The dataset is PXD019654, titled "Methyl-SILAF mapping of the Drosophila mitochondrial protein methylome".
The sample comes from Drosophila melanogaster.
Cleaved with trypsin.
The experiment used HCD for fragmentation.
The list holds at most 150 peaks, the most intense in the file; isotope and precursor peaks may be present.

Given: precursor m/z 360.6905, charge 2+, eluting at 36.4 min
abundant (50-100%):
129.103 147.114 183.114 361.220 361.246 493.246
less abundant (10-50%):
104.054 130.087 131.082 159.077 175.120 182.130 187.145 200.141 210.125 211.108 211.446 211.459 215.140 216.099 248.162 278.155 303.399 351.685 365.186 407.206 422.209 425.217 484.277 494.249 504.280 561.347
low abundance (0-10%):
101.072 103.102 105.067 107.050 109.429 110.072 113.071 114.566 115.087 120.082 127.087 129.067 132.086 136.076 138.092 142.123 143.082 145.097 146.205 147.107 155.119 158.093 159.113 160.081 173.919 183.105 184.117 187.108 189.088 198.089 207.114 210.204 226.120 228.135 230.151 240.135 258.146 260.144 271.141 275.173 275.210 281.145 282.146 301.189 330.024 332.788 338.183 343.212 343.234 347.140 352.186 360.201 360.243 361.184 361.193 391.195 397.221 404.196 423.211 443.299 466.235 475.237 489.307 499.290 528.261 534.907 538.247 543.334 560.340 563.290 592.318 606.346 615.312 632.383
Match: QVAGSMK, 0.99
Modifications: none
Elemental formula: C29H53N9O10S
Calculated monoisotopic mass: 719.3636 Da
Explained intensity: 39%
Bond coverage: 6 of 6
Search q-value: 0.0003
From protein: ATP synthase subunit alpha, mitochondrial (blw, P35381)
Protein positions: 427-433
Species: Drosophila melanogaster
Precursor neutral mass: 719.366 Da
Stretches of unproven order: none
Labelled peaks:
m/z 101.072: a1
m/z 104.054: Imm-M
m/z 129.103: y1-18
m/z 130.087: y1-17
m/z 147.114: y1
m/z 198.089: int AGS-18
m/z 200.141: a2
m/z 210.125: b2-18
m/z 211.108: b2-17
m/z 216.099: int AGS
m/z 228.135: b2
m/z 260.144: y2-18
m/z 278.155: y2
m/z 282.146: b3-17
m/z 338.183: b4-18
m/z 347.140: int AGSM
m/z 351.685: prec-18(2+)
m/z 352.186: prec-18(2+) 13C
m/z 365.186: y3
m/z 404.196: y4-18
m/z 422.209: y4
m/z 423.211: y4 13C
m/z 425.217: b5-18
m/z 475.237: y5-18
m/z 493.246: y5
m/z 494.249: y5 13C
m/z 592.318: y6